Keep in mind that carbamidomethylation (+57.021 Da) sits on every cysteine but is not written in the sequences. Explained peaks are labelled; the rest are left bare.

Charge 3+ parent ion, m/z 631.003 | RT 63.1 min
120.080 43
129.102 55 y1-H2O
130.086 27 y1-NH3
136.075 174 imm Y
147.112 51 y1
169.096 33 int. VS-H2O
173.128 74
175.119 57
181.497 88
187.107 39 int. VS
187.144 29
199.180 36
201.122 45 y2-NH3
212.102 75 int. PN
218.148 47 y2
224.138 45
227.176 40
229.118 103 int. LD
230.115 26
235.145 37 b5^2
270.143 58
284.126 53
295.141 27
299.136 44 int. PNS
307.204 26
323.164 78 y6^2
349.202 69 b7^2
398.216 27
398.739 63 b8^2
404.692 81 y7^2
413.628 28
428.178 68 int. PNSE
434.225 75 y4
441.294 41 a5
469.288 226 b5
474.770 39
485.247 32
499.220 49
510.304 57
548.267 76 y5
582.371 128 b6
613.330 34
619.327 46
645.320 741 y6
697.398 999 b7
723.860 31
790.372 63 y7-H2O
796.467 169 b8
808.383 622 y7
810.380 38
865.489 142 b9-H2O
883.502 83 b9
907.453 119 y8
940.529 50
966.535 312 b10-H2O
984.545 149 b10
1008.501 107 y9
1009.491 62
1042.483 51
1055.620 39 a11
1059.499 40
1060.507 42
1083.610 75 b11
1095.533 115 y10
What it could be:
  RGVGVLDVSTVYPNSEAK 0.99
Modified residues: none | Calculated monoisotopic mass: 1889.9847 Da | Bond coverage: 12 of 17 | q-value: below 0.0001 | Protein: Uncharacterized protein (TGME49_217680, S8EUV4) | Residues: 528-545 | Species: Toxoplasma gondii | Observed mass: 1889.987 Da

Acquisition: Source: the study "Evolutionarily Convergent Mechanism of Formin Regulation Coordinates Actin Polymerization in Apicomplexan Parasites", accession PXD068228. Taxonomy: Toxoplasma gondii ME49. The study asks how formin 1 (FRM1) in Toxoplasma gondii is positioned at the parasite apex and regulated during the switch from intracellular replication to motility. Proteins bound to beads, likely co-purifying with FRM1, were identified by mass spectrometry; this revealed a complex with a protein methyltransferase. The sample: strain: ME49; extract: in-gel tryptic digest. Digestion was done with trypsin. Instrument of acquisition: Orbitrap Eclipse.